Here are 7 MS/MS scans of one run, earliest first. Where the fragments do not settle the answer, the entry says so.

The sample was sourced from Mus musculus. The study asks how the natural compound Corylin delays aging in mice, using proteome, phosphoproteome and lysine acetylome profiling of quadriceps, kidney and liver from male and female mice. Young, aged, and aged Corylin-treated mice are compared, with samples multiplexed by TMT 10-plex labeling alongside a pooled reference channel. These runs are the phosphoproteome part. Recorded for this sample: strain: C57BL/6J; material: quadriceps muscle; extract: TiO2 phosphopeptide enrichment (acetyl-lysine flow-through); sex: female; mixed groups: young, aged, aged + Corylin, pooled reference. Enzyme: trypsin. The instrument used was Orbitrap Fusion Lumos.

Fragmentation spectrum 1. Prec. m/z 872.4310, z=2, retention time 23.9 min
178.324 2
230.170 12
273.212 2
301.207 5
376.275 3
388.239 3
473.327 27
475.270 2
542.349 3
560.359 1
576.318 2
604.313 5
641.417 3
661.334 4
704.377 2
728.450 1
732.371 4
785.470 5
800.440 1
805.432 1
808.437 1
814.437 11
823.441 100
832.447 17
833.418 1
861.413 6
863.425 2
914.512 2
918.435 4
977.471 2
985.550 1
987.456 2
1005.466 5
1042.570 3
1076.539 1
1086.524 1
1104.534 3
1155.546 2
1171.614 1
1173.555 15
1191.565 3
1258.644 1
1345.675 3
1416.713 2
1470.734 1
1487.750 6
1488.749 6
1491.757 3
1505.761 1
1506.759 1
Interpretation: (+229.16)-ASSEGAQ(+0.98)GS(+79.97)VSPK(+229.16) (good, 90%)
Explained peaks:
178.324 2 none
230.170 12 whole tag
273.212 2 a1
301.207 5 b1
376.275 3 y1
388.239 3 b2
473.327 27 y2
475.270 2 b3
542.349 3 y3-H2O
560.359 1 y3
576.318 2 a4
604.313 5 b4
641.417 3 y4-H2O
661.334 4 b5
704.377 2 a6
728.450 1 y5-H3PO4
732.371 4 b6
785.470 5 y6-H3PO4
800.440 1 none
805.432 1 none
808.437 1 none
814.437 11 none
823.441 100 prec-H3PO4++
832.447 17 none
833.418 1 a7
861.413 6 b7
863.425 2 prec-H2O++
914.512 2 y7-H3PO4
918.435 4 b8
977.471 2 none
985.550 1 y8-H3PO4
987.456 2 b9-H3PO4
1005.466 5 none
1042.570 3 y9-H3PO4
1076.539 1 none
1086.524 1 b10-H3PO4
1104.534 3 none
1155.546 2 none
1171.614 1 y10-H3PO4
1173.555 15 b11-H3PO4
1191.565 3 none
1258.644 1 y11-H3PO4
1345.675 3 y12-H3PO4
1416.713 2 none
1470.734 1 none
1487.750 6 none
1488.749 6 none
1491.757 3 none
1505.761 1 none
1506.759 1 none

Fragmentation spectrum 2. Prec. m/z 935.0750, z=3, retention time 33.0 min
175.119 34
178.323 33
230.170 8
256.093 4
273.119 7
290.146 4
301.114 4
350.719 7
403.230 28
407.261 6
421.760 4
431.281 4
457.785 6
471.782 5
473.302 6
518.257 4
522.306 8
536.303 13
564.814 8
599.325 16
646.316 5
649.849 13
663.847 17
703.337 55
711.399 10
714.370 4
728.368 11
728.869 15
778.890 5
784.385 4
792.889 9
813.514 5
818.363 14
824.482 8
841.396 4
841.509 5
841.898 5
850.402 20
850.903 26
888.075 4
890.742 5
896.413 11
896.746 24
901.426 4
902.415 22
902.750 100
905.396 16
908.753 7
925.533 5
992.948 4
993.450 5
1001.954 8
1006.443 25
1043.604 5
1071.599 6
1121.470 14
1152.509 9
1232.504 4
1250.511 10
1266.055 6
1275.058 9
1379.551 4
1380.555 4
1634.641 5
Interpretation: (+229.16)-SRPSALTEGS(+79.97)EEEDTSDGGADIDR (firm, 99%)
Explained peaks:
175.119 34 y1
178.323 33 none
230.170 8 whole tag
256.093 4 none
273.119 7 y2-NH3
290.146 4 y2
301.114 4 internal DGGA
350.719 7 none
403.230 28 y3
407.261 6 none
421.760 4 none
431.281 4 none
457.785 6 none
471.782 5 b7++
473.302 6 b2
518.257 4 y4
522.306 8 none
536.303 13 b8++
564.814 8 b9++
599.325 16 b10-H3PO4++
646.316 5 y6
649.849 13 none
663.847 17 b11-H3PO4++
703.337 55 y7
711.399 10 b5-NH3
714.370 4 none
728.368 11 b12-H3PO4++
728.869 15 b12-H3PO4++ isotope
778.890 5 none
784.385 4 none
792.889 9 b13-H3PO4++
813.514 5 a6
818.363 14 y8
824.482 8 b6-NH3
841.396 4 none
841.509 5 b6
841.898 5 none
850.402 20 b14-H3PO4++
850.903 26 b14-H3PO4++ isotope
888.075 4 none
890.742 5 none
896.413 11 none
896.746 24 none
901.426 4 none
902.415 22 prec-H3PO4+++
902.750 100 none
905.396 16 y9
908.753 7 none
925.533 5 b7-NH3
992.948 4 none
993.450 5 none
1001.954 8 b17-H3PO4++
1006.443 25 y10
1043.604 5 a8
1071.599 6 b8
1121.470 14 y11
1152.509 9 none
1232.504 4 y12-H2O
1250.511 10 y12
1266.055 6 b23-H3PO4++
1275.058 9 none
1379.551 4 y13
1380.555 4 y13 isotope
1634.641 5 y16-H3PO4

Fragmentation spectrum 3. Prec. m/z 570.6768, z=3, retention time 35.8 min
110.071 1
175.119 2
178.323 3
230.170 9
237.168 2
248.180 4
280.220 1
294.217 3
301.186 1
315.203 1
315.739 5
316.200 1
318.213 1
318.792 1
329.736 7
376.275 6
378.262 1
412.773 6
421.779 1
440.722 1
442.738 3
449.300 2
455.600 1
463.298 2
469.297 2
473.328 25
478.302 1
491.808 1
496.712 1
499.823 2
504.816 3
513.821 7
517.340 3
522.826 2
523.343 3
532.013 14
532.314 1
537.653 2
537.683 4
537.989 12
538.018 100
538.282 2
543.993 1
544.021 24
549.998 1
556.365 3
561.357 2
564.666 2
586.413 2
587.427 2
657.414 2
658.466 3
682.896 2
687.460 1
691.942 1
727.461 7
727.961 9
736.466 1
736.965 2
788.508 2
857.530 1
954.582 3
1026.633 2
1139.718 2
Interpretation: (+229.16)-K(+229.16)APS(+79.97)TTIPK(+229.16) (firm, 98%)
Explained peaks:
110.071 1 none
175.119 2 none
178.323 3 none
230.170 9 whole tag
237.168 2 y2++
248.180 4 none
280.220 1 none
294.217 3 b1++
301.186 1 none
315.203 1 none
315.739 5 none
316.200 1 none
318.213 1 none
318.792 1 none
329.736 7 b2++
376.275 6 y1
378.262 1 b3++
412.773 6 b4-H3PO4++
421.779 1 none
440.722 1 none
442.738 3 none
449.300 2 none
455.600 1 none
463.298 2 b5-H3PO4++
469.297 2 none
473.328 25 y2
478.302 1 none
491.808 1 none
496.712 1 none
499.823 2 none
504.816 3 none
513.821 7 b6-H3PO4++
517.340 3 none
522.826 2 none
523.343 3 none
532.013 14 none
532.314 1 none
537.653 2 none
537.683 4 none
537.989 12 none
538.018 100 prec-H3PO4+++
538.282 2 none
543.993 1 none
544.021 24 none
549.998 1 none
556.365 3 none
561.357 2 none
564.666 2 none
586.413 2 y3
587.427 2 b1
657.414 2 none
658.466 3 b2
682.896 2 none
687.460 1 y4
691.942 1 none
727.461 7 none
727.961 9 none
736.466 1 none
736.965 2 none
788.508 2 y5
857.530 1 y6-H3PO4
954.582 3 y7-H3PO4
1026.633 2 b6-H3PO4
1139.718 2 b7-H3PO4

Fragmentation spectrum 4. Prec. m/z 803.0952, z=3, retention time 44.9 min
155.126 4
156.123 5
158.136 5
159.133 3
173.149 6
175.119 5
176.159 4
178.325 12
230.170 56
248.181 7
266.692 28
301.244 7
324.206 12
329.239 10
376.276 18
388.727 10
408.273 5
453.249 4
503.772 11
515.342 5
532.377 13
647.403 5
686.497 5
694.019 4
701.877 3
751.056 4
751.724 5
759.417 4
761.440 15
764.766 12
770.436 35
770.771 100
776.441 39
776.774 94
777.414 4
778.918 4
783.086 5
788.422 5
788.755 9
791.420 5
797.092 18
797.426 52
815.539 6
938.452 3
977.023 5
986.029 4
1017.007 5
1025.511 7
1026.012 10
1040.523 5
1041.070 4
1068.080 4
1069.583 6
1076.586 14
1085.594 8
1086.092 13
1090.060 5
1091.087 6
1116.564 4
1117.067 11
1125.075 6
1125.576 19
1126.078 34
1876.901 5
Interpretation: (+229.16)-VK(+229.16)ELTY(+79.97)Q(+0.98)TEEDRK(+229.16) (fair, 65%) / (+229.16)-VK(+229.16)ELTY(+79.97)QTEEDRK(+229.16) via the M+1 peak (speculative, 25%)
The extra dalton could be deamidation or an isotope peak.
Explained peaks (first sequence):
155.126 4 none
156.123 5 none
158.136 5 none
159.133 3 none
173.149 6 none
175.119 5 none
176.159 4 none
178.325 12 none
230.170 56 whole tag
248.181 7 none
266.692 28 y2++
301.244 7 a1
324.206 12 y3++
329.239 10 b1
376.276 18 y1
388.727 10 y4++
408.273 5 b3++
453.249 4 y5++
503.772 11 y6++
515.342 5 b5++
532.377 13 y2
647.403 5 y3
686.497 5 b2
694.019 4 none
701.877 3 none
751.056 4 none
751.724 5 none
759.417 4 y4-NH3
761.440 15 none
764.766 12 none
770.436 35 prec-H3PO4+++
770.771 100 none
776.441 39 y4
776.774 94 none
777.414 4 none
778.918 4 none
783.086 5 none
788.422 5 none
788.755 9 none
791.420 5 none
797.092 18 prec-H2O+++
797.426 52 prec-NH3+++
815.539 6 b3
938.452 3 b11++
977.023 5 none
986.029 4 none
1017.007 5 none
1025.511 7 none
1026.012 10 none
1040.523 5 none
1041.070 4 none
1068.080 4 none
1069.583 6 none
1076.586 14 none
1085.594 8 none
1086.092 13 none
1090.060 5 none
1091.087 6 none
1116.564 4 none
1117.067 11 none
1125.075 6 none
1125.576 19 none
1126.078 34 none
1876.901 5 none

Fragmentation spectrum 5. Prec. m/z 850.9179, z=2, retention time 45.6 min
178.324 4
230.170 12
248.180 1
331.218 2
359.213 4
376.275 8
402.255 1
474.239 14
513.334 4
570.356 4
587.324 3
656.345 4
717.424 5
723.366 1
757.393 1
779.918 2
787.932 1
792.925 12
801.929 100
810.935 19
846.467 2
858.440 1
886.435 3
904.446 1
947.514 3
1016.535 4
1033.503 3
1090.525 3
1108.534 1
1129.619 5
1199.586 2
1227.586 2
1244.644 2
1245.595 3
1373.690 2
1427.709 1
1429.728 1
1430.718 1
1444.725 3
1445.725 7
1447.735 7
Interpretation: (+229.16)-EDIS(+79.97)TEFGHK(+229.16) (good, 95%)
Explained peaks:
178.324 4 none
230.170 12 whole tag
248.180 1 none
331.218 2 a1
359.213 4 b1
376.275 8 y1
402.255 1 none
474.239 14 b2
513.334 4 y2
570.356 4 y3
587.324 3 b3
656.345 4 b4-H3PO4
717.424 5 y4
723.366 1 none
757.393 1 b5-H3PO4
779.918 2 none
787.932 1 none
792.925 12 none
801.929 100 prec-H3PO4++
810.935 19 none
846.467 2 y5
858.440 1 none
886.435 3 b6-H3PO4
904.446 1 none
947.514 3 y6
1016.535 4 y7-H3PO4
1033.503 3 b7-H3PO4
1090.525 3 b8-H3PO4
1108.534 1 none
1129.619 5 y8-H3PO4
1199.586 2 none
1227.586 2 y8
1244.644 2 y9-H3PO4
1245.595 3 none
1373.690 2 none
1427.709 1 none
1429.728 1 none
1430.718 1 none
1444.725 3 none
1445.725 7 none
1447.735 7 none

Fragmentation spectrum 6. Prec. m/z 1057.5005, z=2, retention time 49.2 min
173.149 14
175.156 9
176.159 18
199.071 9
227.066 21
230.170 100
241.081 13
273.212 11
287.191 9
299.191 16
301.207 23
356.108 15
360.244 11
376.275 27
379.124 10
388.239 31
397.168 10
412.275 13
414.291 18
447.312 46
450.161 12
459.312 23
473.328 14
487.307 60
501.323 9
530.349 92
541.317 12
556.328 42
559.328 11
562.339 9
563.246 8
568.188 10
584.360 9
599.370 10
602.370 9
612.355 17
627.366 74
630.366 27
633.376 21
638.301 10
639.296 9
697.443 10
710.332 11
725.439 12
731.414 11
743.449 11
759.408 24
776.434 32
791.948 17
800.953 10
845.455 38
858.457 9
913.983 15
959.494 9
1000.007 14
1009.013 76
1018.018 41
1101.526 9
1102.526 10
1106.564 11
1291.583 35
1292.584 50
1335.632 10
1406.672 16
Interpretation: (+229.16)-GTVC(+45.99)AANDFNPDADAK(+229.16) via the M+1 peak (firm, 98%)
Explained peaks:
173.149 14 none
175.156 9 none
176.159 18 none
199.071 9 none
227.066 21 none
230.170 100 whole tag
241.081 13 none
273.212 11 none
287.191 9 b1
299.191 16 none
301.207 23 none
356.108 15 none
360.244 11 a2
376.275 27 y1
379.124 10 none
388.239 31 b2
397.168 10 none
412.275 13 none
414.291 18 none
447.312 46 y2
450.161 12 none
459.312 23 a3
473.328 14 none
487.307 60 b3
501.323 9 none
530.349 92 none
541.317 12 none
556.328 42 none
559.328 11 none
562.339 9 y3
563.246 8 none
568.188 10 none
584.360 9 none
599.370 10 none
602.370 9 none
612.355 17 none
627.366 74 none
630.366 27 none
633.376 21 y4
638.301 10 none
639.296 9 none
697.443 10 none
710.332 11 none
725.439 12 none
731.414 11 none
743.449 11 none
759.408 24 none
776.434 32 none
791.948 17 none
800.953 10 none
845.455 38 y6
858.457 9 none
913.983 15 none
959.494 9 y7
1000.007 14 none
1009.013 76 none
1018.018 41 none
1101.526 9 none
1102.526 10 none
1106.564 11 y8
1291.583 35 none
1292.584 50 none
1335.632 10 y10
1406.672 16 y11

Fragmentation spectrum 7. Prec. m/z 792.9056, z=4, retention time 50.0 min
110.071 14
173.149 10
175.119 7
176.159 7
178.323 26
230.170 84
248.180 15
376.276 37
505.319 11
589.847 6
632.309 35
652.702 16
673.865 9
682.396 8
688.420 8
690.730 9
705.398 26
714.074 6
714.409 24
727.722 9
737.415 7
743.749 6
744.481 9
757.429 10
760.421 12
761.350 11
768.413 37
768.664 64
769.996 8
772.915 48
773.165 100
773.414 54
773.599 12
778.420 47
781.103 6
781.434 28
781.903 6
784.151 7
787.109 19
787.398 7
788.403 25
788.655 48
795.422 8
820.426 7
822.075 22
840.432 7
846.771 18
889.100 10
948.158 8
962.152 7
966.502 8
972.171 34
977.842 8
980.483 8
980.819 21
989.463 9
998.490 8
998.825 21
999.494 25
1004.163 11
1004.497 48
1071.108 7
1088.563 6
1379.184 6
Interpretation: (+229.16)-GTEDEVEK(+229.16)Y(+79.97)SESVK(+229.16)DAQ(+0.98)EK(+229.16) (fair, 75%) / other (speculative, 25%)
Explained peaks:
110.071 14 none
173.149 10 none
175.119 7 none
176.159 7 none
178.323 26 none
230.170 84 whole tag
248.180 15 none
376.276 37 y1
505.319 11 y2
589.847 6 none
632.309 35 b4
652.702 16 none
673.865 9 b8++
682.396 8 y8++
688.420 8 none
690.730 9 none
705.398 26 y4
714.074 6 none
714.409 24 none
727.722 9 none
737.415 7 none
743.749 6 none
744.481 9 none
757.429 10 none
760.421 12 none
761.350 11 b5
768.413 37 prec-H3PO4++++
768.664 64 prec-H3PO4++++ isotope
769.996 8 none
772.915 48 none
773.165 100 none
773.414 54 none
773.599 12 none
778.420 47 none
781.103 6 none
781.434 28 y10-H2O++
781.903 6 none
784.151 7 none
787.109 19 none
787.398 7 none
788.403 25 prec-H2O++++
788.655 48 prec-NH3++++
795.422 8 none
820.426 7 y5
822.075 22 b15+++
840.432 7 none
846.771 18 none
889.100 10 none
948.158 8 none
962.152 7 none
966.502 8 none
972.171 34 none
977.842 8 none
980.483 8 none
980.819 21 none
989.463 9 b7
998.490 8 none
998.825 21 none
999.494 25 none
1004.163 11 none
1004.497 48 none
1071.108 7 none
1088.563 6 none
1379.184 6 none